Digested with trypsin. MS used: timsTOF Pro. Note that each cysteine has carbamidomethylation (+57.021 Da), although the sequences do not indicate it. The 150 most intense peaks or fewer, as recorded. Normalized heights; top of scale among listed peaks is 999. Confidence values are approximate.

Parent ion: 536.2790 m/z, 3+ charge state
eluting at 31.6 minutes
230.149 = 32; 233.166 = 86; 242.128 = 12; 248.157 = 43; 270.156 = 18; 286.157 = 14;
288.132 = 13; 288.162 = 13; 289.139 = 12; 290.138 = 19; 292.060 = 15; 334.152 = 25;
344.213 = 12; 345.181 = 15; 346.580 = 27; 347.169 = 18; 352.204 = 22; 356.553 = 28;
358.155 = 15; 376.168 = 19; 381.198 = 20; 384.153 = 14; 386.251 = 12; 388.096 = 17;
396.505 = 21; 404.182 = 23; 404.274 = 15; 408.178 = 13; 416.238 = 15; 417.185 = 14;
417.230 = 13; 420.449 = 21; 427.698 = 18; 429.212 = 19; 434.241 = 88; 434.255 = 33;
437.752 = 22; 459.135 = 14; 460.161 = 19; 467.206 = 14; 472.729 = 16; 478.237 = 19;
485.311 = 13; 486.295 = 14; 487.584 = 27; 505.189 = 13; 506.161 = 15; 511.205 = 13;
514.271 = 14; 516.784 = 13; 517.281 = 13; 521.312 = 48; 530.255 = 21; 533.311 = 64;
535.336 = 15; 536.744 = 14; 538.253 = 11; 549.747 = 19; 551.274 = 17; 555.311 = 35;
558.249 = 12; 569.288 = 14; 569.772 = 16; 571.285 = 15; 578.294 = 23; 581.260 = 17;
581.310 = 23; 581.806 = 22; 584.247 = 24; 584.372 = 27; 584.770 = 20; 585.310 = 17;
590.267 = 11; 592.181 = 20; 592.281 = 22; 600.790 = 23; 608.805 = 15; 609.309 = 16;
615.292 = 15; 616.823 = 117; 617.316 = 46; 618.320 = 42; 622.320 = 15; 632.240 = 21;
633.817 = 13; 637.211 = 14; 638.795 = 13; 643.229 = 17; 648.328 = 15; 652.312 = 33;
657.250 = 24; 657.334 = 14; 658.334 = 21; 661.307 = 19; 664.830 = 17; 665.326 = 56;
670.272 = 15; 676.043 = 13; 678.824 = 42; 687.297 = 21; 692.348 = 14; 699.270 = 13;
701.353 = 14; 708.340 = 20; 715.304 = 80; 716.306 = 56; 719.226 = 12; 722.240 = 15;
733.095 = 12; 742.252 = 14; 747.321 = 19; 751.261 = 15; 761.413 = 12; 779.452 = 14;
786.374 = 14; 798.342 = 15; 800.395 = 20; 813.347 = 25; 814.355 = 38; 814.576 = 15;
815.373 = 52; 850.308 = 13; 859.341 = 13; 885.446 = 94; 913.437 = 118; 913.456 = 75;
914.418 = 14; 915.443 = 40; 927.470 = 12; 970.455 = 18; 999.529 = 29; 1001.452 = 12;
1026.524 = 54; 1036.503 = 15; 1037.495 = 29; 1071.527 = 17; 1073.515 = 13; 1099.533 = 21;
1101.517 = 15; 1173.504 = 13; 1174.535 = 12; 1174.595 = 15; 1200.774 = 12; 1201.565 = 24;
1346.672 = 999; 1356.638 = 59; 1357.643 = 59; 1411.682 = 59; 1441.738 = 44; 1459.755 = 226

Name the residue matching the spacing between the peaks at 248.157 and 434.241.
For a gap of 186.084, the match is tryptophan (W), with residue mass 186.079.

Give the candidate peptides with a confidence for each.
FINAERDEVVWTK
Probability: 99%

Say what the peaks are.
230.149 y2-H2O | 233.166 a2 | 248.157 y2 | 286.157 internal-VW | 288.132 internal-WT | 416.238 y3-H2O | 429.212 b4-NH3 | 434.241 y3 | 514.271 internal-EVVW | 516.784 y8^2 | 517.281 y8^2 isotope | 533.311 y4 | 558.249 b5-NH3 | 578.294 b10-H2O^2 | 581.310 y9^2 | 581.806 y9^2 isotope | 616.823 y10^2 | 664.830 y11-H2O^2 | 665.326 y11-NH3^2 | 761.413 y6 | 1346.672 y11 | 1441.738 y12-H2O | 1459.755 y12